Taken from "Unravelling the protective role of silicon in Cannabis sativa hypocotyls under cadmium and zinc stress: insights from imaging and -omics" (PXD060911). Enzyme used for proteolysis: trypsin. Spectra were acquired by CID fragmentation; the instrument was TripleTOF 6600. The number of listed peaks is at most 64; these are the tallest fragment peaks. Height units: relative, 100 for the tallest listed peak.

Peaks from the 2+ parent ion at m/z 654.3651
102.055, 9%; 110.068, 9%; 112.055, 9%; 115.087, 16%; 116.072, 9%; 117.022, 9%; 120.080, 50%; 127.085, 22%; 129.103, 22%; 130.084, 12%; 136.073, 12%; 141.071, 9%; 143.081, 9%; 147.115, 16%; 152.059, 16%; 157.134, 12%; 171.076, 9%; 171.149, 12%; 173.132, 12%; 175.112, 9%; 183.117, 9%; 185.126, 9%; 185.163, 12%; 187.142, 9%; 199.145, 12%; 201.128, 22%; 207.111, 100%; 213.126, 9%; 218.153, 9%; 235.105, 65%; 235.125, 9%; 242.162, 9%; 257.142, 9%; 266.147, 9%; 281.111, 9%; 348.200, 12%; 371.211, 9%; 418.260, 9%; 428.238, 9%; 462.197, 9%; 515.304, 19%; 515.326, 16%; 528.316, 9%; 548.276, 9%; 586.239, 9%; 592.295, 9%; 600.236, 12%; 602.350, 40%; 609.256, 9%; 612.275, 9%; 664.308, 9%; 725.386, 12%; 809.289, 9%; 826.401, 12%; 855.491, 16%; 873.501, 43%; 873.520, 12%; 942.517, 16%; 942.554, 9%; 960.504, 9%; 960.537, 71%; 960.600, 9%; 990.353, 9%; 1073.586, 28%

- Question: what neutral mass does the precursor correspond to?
  The value is 1306.716 Da, the product of (m/z − 1.00728) and 2.

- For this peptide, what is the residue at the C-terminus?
  Lysine, K.

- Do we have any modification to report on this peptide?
  No, none.

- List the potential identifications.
  SFLSGTISPSLAK
Conf.: almost certain

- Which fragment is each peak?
  imm. F	120.080
y1-H2O	129.103
y1	147.115
a2	207.111
y2	218.153
b2	235.105
y4	418.260
y5	515.326
y11-H2O^2	528.316
y6	602.350
y9-H2O	855.491
y9	873.501
y10-H2O	942.517
y10	960.537

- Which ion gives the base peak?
  The ion a2 gives the peak at m/z 207.111; it corresponds to the first 2 residues (SF), charge 1+, minus CO.

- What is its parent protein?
  Leucine-rich repeat-containing N-terminal plant-type domain-containing protein (G4B88_026661, A0A7J6DNR7), residues 1791 to 1803; the same sequence is also encoded elsewhere (other genes: 4).

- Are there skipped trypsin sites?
  No.

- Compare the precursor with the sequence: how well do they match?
  Using the theoretical m/z of 654.3639, one obtains an error of +1.8 ppm.